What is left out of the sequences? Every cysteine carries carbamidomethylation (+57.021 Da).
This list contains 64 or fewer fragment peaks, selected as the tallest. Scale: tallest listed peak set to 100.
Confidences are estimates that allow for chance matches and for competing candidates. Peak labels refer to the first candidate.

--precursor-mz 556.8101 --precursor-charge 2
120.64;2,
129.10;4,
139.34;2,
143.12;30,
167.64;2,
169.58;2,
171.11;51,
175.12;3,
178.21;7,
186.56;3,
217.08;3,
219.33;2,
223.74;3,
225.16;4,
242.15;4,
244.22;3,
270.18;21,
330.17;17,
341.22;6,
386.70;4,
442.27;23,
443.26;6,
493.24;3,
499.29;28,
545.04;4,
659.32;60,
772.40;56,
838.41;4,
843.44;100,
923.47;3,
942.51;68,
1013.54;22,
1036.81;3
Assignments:
mz,ion
442.27,y4
499.29,y5
659.32,y6
330.17,y6++
772.40,y7
386.70,y7++
843.44,y8
942.51,y9
1013.54,y10
171.11,b2
270.18,b3
341.22,b4
129.10,y1-H2O
143.12,a2
242.15,int(AVA)
Hits:
- VAVAICGPPTK: 0.99
Formula: C49H85N13O14S | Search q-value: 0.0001 | From protein: Uncharacterized protein LOC113491950 (LOC113491950, A0A7E5V9M9) | Protein positions: 43-53 | Order not fixed by the main ion series: P8-K11

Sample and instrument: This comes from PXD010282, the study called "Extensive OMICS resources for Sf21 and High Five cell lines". The study's record names Spodoptera frugiperda and Trichoplusia ni. Sample details: strain: High Five; material: cells; extract: tryptic peptides, high pH reversed-phase prefractionated; method: MaxQuant Andromeda peak list, HCD FTMS. The digestion used trypsin. Where isotope peaks gave a fragment's charge, it was converted to its singly charged m/z.